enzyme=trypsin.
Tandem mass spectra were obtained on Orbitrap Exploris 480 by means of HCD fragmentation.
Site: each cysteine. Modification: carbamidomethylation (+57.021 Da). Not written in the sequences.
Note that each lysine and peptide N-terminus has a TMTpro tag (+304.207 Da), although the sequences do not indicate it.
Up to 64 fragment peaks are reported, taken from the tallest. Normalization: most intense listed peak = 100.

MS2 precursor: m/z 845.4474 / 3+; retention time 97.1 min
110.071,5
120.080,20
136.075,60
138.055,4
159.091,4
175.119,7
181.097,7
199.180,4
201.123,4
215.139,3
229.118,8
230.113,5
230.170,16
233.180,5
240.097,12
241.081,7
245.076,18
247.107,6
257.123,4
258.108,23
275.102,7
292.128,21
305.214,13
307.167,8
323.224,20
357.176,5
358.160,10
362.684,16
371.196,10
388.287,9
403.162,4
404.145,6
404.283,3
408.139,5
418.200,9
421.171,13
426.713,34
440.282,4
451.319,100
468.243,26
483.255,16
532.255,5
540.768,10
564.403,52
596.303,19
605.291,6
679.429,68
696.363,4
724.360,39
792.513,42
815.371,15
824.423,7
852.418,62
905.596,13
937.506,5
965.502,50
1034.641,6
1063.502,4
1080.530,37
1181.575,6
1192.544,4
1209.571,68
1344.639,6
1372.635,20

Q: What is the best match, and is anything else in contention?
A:
1. M[+31.9898]QQQLDEYQELLDIK: 0.90

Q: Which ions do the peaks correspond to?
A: imm(Y) = 136.08, int. LD-CO = 201.12, int. LD = 229.12, int. QE-CO = 230.11, int. QE-H2O = 240.10, int. DE = 245.08, int. QQ = 257.12, int. QE = 258.11, int. YQ = 292.13, intact tag = 305.21, int. QLD = 357.18, int. LDE = 358.16, int. EYQ-H2O = 403.16, int. DEY = 408.14, int. EYQ = 421.17, y1 = 451.32, b1 = 468.24, y2 = 564.40, b2 = 596.30, y3 = 679.43, a3 = 696.36, b3 = 724.36, y4 = 792.51, a4 = 824.42, b4 = 852.42, y5 = 905.60, a5 = 937.51, b5 = 965.50, y6 = 1034.64, b6-NH3 = 1063.50, b6 = 1080.53, a7 = 1181.58, b7-NH3 = 1192.54, b7 = 1209.57, a8 = 1344.64, b8 = 1372.64

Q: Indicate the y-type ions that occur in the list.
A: y1, y2, y3, y4, y5 and y6.